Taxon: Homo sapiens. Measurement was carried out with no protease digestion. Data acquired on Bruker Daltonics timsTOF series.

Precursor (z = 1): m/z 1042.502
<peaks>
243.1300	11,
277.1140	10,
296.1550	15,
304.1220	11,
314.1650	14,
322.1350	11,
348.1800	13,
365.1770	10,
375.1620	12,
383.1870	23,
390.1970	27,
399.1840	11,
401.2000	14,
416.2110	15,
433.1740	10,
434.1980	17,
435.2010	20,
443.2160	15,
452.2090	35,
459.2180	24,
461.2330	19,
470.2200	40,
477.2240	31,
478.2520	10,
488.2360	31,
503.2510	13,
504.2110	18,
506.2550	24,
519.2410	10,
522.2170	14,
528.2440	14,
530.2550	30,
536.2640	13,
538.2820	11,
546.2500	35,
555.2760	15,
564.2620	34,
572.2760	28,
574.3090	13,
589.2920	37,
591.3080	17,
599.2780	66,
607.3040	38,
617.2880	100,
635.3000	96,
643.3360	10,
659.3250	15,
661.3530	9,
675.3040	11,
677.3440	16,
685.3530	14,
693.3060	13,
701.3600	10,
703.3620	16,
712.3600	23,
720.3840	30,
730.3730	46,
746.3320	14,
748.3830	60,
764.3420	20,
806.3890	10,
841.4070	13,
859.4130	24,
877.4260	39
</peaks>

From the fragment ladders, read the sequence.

The precursor m/z of 1042.502 at charge 1+ translates to a neutral mass of 1041.495 Da.

b series, read from the N-terminus, beginning at a proton (1.007):
b2 243.1300: +242.1227 = tentatively E + L/I, or K + N, order unknown
b3 314.1650: +71.0350 = A
b4 401.2000: +87.0350 = S
b5 488.2360: +87.0360 = S
b6 635.3000: +147.0640 = F
b7 748.3830: +113.0830 = L/I
b8 877.4260: +129.0430 = E
Mass difference, last b ion to MH+ minus H2O: 147.07 = F

Reading, N- to C-terminus: {242.1227}ASSFLEF (unresolved stretches are given as masses). Each L may be isoleucine.

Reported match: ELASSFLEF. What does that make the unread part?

242.1227: EL, 242.127 by calculation
The peptide's calculated mass is 1041.502 Da.

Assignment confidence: confident, 99%
Ion assignments:
ion	m/z
y4	555.2760
b2 +EL	243.1300
b3 +A	314.1650
b4 +S	401.2000
b5 +S	488.2360
b6 +F	635.3000
b7 +L	748.3830
b8 +E	877.4260
y2-H2O	277.1140
y3-H2O	390.1970
b4-H2O	383.1870
b5-H2O	470.2200
b6-H2O	617.2880
b7-H2O	730.3730
b8-H2O	859.4130
a6	607.3040
a7	720.3840
internal SSF-H2O	304.1220
internal SSF	322.1350
internal SFLE	477.2240